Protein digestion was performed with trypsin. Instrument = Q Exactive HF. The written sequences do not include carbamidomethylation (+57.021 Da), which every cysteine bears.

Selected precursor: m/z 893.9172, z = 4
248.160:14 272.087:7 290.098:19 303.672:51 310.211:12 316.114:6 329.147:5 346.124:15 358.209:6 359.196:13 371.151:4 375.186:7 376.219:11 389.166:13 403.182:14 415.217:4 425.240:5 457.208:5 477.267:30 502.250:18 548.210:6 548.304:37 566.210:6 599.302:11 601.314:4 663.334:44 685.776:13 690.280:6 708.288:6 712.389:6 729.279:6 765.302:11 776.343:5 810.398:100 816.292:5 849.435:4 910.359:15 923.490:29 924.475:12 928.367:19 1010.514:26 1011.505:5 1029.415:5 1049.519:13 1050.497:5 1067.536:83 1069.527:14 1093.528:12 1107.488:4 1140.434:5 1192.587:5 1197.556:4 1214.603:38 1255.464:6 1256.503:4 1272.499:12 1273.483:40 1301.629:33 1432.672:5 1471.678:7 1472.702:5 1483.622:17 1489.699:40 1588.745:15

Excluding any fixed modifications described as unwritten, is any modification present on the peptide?
Yes, record deamidation on N4.

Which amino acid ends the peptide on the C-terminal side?
K, lysine.

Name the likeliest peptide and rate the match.
AAAN(+0.98)ESYGYTEDPIVSSDIVGMSFGSLFDATQTK (0.90)

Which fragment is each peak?
  248.16 y2
  376.22 y3
  477.27 y4
  548.30 y5
  663.33 y6
  810.40 y7
  923.49 y8
  1010.51 y9
  1067.54 y10
  1214.60 y11
  1301.63 y12
  1432.67 y13
  1489.70 y14
  329.15 b4
  708.29 b7
  765.30 b8
  928.37 b9
  1029.42 b10
  1273.48 b12
  1483.62 b14
  358.21 y3-H2O
  359.20 y3-NH3
  1049.52 y10-H2O
  1471.68 y14-H2O
  1093.53 y21-NH3(2+)
  910.36 b9-H2O
  1255.46 b12-H2O
  272.09 internal SSD-H2O
  290.10 internal SSD
  310.21 internal PIV
  316.11 internal AN(+0.98)E
  346.12 internal TED
  389.17 internal VSSD
  403.18 internal SSDI
  415.22 internal SDIV
  425.24 internal DPIV
  599.30 internal PIVSSD

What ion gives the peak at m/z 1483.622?
The signal at m/z 1483.622 corresponds to b14, namely the first 14 residues (AAANESYGYTEDPI), charge 1+.